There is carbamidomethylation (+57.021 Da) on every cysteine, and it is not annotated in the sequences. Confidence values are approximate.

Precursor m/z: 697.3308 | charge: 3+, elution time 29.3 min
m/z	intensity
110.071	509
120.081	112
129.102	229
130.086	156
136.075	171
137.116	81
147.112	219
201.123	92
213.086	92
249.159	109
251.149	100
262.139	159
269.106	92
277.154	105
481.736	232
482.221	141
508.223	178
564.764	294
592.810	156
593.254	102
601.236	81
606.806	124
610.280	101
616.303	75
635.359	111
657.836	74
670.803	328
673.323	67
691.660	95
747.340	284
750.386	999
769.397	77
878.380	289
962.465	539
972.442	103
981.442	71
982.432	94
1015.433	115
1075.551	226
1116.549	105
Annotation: 110.071: immonium H; 129.102: y1-H2O; 130.086: y1-NH3; 136.075: immonium Y; 147.112: y1; 201.123: a2; 213.086: int. DP; 251.149: int. LH; 262.139: y2; 269.106: int. HM; 481.736: b8++; 482.221: y4; 508.223: y8++; 564.764: y9++; 593.254: y5-NH3; 606.806: b10++; 610.280: y5; 635.359: b5; 670.803: y11++; 691.660: p-NH3+++; 747.340: y6; 750.386: b6; 878.380: y7; 962.465: b8; 972.442: b16++; 1015.433: y8; 1075.551: b9
Interpretation: DLLRHDPDLHMHQGYDK
Certainty: 99%
Modified residues: none; Elemental formula: C90H136N28O28S; Calculated mass: 2088.9800 Da; Precursor error: -4.5 ppm; Share of listed intensity explained: 83%; Bond coverage: 10 of 16; Protein match: Cell division cycle-associated protein 2 (CDCA2, Q69YH5); Precursor neutral mass: 2088.971 Da; Order taken from the database: D1-H5, P7-D8, G14-Y15

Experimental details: Species sampled: Homo sapiens. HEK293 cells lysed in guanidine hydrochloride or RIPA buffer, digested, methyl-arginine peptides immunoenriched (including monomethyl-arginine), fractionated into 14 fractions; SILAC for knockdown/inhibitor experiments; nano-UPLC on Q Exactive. Proteolytic enzyme: trypsin. Which fragmentation method? HCD.